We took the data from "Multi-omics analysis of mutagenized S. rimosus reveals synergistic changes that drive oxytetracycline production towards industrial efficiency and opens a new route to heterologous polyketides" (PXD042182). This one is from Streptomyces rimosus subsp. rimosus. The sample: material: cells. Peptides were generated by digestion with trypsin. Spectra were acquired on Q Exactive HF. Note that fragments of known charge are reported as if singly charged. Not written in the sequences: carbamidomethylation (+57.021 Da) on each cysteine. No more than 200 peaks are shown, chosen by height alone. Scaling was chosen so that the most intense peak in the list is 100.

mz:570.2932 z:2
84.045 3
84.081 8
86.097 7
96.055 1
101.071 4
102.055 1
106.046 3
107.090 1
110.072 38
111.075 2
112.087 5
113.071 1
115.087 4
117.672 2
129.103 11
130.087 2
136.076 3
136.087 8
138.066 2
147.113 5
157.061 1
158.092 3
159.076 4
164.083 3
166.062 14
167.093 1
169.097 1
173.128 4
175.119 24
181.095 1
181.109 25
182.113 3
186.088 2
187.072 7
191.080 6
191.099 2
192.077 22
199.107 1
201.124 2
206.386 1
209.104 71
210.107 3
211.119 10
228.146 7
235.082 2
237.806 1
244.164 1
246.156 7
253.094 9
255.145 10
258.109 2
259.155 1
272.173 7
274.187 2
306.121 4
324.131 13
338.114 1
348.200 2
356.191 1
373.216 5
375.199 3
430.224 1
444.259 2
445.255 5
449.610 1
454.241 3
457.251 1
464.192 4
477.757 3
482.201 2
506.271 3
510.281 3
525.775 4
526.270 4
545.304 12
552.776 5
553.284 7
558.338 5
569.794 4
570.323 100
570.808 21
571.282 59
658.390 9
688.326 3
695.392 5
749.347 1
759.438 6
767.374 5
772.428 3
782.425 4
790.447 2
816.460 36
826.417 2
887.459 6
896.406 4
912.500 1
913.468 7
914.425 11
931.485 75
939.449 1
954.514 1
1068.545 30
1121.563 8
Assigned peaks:
mz,ion
175.119,y1
272.173,y2
373.216,y3
444.259,y4
545.304,y5
658.390,y6
759.438,y7
816.460,y8
931.485,y9
1068.545,y10
209.104,b2
324.131,b3
482.201,b5
767.374,b8
158.092,y1-NH3
255.145,y2-NH3
356.191,y3-NH3
913.468,y9-H2O
525.775,y10-H2O++
306.121,b3-H2O
464.192,b5-H2O
181.109,a2
159.076,int(GT)
199.107,int(TP)
253.094,int(HD)
86.097,L/I immonium
110.072,H immonium
112.087,R-NH3 immonium
111.075,H immonium M+1
182.113,a2 M+1
210.107,b2 M+1
Putative IDs:
  AHDGTITATPR, probability 99%
Chemical formula: C47H78N16O17
Cleavages seen: 10 of 10
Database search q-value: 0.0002
Organism: Streptomyces rimosus
Neutral mass: 1138.572 Da